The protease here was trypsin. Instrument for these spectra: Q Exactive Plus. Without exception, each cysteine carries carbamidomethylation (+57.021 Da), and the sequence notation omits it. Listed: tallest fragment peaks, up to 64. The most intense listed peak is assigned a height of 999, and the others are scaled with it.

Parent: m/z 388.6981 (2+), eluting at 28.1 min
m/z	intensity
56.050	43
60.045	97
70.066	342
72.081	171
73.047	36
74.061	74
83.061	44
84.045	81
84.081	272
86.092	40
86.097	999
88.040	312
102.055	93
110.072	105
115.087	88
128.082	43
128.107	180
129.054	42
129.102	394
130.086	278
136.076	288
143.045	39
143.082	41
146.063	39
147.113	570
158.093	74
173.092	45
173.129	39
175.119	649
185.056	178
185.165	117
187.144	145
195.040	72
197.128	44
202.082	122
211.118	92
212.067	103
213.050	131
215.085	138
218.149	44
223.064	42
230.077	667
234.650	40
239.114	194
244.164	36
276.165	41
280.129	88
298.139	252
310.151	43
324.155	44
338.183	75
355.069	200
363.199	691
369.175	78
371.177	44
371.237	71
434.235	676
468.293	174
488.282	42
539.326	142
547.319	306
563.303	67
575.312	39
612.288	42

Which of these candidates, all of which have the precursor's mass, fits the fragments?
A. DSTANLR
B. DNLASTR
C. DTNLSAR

B, i.e. DNLASTR.

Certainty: very strong
Peak identities:
imm L/I: 86.097
y3: 363.199
y4: 434.235
b2: 230.077
y1: 175.119
a1: 88.040
y5: 547.319
b2-NH3: 213.050
a2: 202.082
b2-H2O: 212.067
imm S: 60.045
y1-NH3: 158.093
imm T: 74.061
y2: 276.165